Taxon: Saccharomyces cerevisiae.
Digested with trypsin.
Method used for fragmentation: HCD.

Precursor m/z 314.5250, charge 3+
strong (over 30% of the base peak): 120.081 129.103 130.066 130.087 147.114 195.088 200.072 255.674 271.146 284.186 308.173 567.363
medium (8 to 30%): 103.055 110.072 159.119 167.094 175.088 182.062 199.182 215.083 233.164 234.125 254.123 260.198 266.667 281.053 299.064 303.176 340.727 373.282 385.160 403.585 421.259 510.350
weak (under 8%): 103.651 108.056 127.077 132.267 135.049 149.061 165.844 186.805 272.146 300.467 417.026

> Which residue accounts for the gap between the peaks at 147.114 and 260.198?
Between the peaks lies a gap of 113.084, matching leucine or isoleucine (L/I), for which the residue mass is 113.084.

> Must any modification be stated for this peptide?
No modifications to list.

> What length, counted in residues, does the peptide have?
Its length is 8 residues.

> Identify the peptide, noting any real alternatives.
{"NFLGHLIK": "99%"}

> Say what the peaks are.
110.072 [imm(H)] | 120.081 [imm(F)] | 129.103 [y1-H2O] | 130.087 [y1-NH3] | 147.114 [y1] | 167.094 [GH-CO internal] | 195.088 [GH internal] | 234.125 [a2] | 255.674 [y4(2+)] | 260.198 [y2] | 284.186 [y5(2+)] | 308.173 [LGH internal] | 340.727 [y6(2+)] | 373.282 [y3] | 421.259 [LGHL internal] | 567.363 [y5]

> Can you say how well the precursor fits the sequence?
Taking 314.5238 as the calculated m/z, the error equals +4.0 ppm.

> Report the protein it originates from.
ATPase expression protein 1, mitochondrial (AEP1, P32493), residues 304 to 311.

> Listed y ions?
y1, y2, y3, y4, y5 and y6.